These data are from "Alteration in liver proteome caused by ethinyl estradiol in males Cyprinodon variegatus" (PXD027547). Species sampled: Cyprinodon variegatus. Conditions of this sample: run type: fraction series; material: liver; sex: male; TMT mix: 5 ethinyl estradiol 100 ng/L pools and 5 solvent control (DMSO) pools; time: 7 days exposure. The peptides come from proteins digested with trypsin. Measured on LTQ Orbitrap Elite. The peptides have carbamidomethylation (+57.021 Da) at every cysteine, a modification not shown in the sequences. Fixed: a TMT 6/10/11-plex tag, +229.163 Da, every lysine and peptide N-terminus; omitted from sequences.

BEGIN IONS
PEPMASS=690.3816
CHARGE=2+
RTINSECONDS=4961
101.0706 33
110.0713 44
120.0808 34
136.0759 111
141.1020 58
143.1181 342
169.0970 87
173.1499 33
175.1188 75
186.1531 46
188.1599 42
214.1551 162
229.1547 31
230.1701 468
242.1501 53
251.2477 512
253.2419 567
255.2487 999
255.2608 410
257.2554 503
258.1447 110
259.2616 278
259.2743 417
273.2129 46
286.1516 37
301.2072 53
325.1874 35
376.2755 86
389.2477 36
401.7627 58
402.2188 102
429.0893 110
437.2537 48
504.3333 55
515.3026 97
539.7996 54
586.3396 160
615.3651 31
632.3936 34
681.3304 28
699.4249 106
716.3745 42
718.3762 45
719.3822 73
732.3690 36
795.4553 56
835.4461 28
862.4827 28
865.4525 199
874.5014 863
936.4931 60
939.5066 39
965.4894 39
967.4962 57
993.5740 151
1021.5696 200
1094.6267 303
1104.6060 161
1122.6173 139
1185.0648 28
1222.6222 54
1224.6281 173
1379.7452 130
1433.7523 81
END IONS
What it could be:
  AVDALYSQQR	90%
PTMs: only the fixed ones
Elemental formula: C57[13C]4H99N16[15N]O19
Mass error: +5.7 ppm
Intensity explained: 16%
Bond coverage: 6 of 9
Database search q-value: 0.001
Taxon: Cyprinodon variegatus
Neutral mass: 1378.749 Da
Residues the ladder does not order: V2-D3, S7-Q9
Peak assignments: 101.0706 Imm-Q | 136.0759 Imm-Y | 175.1188 y1 | 230.1701 intact tag | 273.2129 a1 | 286.1516 y2-NH3 | 301.2072 b1 | 515.3026 b3 | 586.3396 b4 | 681.3304 y5 | 699.4249 b5 | 862.4827 b6 | 865.4525 y7 | 1379.7452 prec